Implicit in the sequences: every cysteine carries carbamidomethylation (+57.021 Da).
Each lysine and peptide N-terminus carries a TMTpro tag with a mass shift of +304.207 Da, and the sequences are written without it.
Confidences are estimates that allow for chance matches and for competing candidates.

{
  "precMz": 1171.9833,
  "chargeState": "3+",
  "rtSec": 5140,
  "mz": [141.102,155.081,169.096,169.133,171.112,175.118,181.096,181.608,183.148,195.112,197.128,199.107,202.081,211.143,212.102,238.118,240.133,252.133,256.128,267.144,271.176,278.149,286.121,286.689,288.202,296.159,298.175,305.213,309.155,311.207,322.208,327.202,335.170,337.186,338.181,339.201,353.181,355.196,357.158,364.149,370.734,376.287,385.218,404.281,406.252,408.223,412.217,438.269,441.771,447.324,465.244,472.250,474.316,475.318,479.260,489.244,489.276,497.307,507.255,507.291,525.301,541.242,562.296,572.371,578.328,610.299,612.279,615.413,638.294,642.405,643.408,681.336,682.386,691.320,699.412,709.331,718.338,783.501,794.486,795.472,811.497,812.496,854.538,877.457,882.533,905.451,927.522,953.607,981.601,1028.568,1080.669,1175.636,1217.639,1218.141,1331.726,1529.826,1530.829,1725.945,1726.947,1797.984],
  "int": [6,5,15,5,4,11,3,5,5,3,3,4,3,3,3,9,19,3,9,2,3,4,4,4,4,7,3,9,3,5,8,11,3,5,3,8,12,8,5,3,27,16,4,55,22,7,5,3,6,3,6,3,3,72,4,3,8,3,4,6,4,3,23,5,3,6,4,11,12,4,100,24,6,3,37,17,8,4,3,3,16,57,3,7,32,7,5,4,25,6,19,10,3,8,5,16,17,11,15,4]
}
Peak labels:
  175.12 y1
  288.20 y2
  489.28 y4
  699.41 y6
  812.50 y7
  927.52 y8
  1028.57 y9
  1175.64 y10
  1331.73 y12
  1529.83 y14
  1725.95 y16
  1217.64 y24(2+)
  404.28 b1
  475.32 b2
  572.37 b3
  643.41 b4
  811.50 b6
  882.53 b7
  981.60 b8
  1080.67 b9
  271.18 y2-NH3
  385.22 y3-NH3
  472.25 y4-NH3
  682.39 y6-NH3
  794.49 y7-H2O
  795.47 y7-NH3
  376.29 a1
  447.32 a2
  615.41 a4
  783.50 a6
  854.54 a7
  953.61 a8
  141.10 internal-AP-CO
  155.08 internal-GP
  169.10 internal-AP
  169.13 internal-VP-CO
  171.11 internal-AV
  181.10 internal-PT-H2O
  183.15 internal-IP-CO
  195.11 internal-PP
  197.13 internal-VP
  199.11 internal-PT
  202.08 internal-SN
  211.14 internal-IP
  212.10 internal-GPG
  238.12 internal-PTG-H2O
  240.13 internal-APA
  256.13 internal-PTG
  278.15 internal-PPT-H2O
  286.12 internal-PGM
  296.16 internal-PPT
  298.18 internal-VPT
  337.19 internal-APAP
  339.20 internal-PAAV
  353.18 internal-PPTG
  355.20 internal-VPTG
  357.16 internal-PGMA
  364.15 internal-FTD
  408.22 internal-PAPAA
  412.22 internal-PISN
  438.27 internal-PAAVV
  507.26 internal-PPTGPG
  507.29 internal-PAPAAV
  525.30 internal-PISNI
  541.24 internal-PTGPGM
  305.21 whole tag
  1530.83 y14 isotope
  1726.95 y16 isotope
Proposed peptides:
1. VAPAPAAVVPPTGPGMAPVPTGVFTDIPISNIR [confident, 99%]
Elemental formula: C155[13C]7H262N38[15N]2O44S; Theoretical neutral mass: 3512.9390 Da; Explained intensity: 76%; Bonds covered: 19 of 32; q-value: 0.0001; Taxon: Homo sapiens; Residues whose order the peaks leave open: P5-A6, P10-A17, P18-V19, P20-T21, G22-V23, P28-I29, S30-N31

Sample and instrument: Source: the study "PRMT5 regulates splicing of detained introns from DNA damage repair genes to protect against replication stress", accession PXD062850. The sample derives from Homo sapiens. Conditions of this sample: material: Merkel cell carcinoma cells. Proteolysis: trypsin. Note that the data were acquired on Orbitrap Eclipse with HCD fragmentation.